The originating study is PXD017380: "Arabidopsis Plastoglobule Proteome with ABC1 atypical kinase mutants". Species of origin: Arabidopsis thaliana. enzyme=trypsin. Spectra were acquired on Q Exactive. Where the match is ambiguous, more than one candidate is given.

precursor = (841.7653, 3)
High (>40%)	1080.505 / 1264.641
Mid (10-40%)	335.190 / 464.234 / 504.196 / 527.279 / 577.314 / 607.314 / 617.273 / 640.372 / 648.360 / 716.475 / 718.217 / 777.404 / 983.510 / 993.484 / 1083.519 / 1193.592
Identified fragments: y3 +TSK (335.190); y4 +E (464.234); y5 +I (577.314); y6 +A (648.360); y7 +E (777.404); y9 +SE (993.484); y10 +S (1080.505); y11 +I (1193.592); y12 +A (1264.641); b5 (527.279); b6 +I (640.372); b9 +VDE (983.510)
Leading candidate: NLDLAIVDEYIAISSEEAIETSK, probability 0.99
Chemical formula: C110H179N25O42
Monoisotopic mass: 2522.2639 Da
Precursor error: +4.0 ppm
Cleavages seen: 12 of 22
Protein: Cysteine synthase, chloroplastic/chromoplastic (OASB, P47999)
Protein positions: 304-326
Organism: Arabidopsis thaliana
Measured neutral mass: 2522.274 Da
Order not fixed by the main ion series: N1-A5, V7-E9, Y10-I11, S15-E16, T21-K23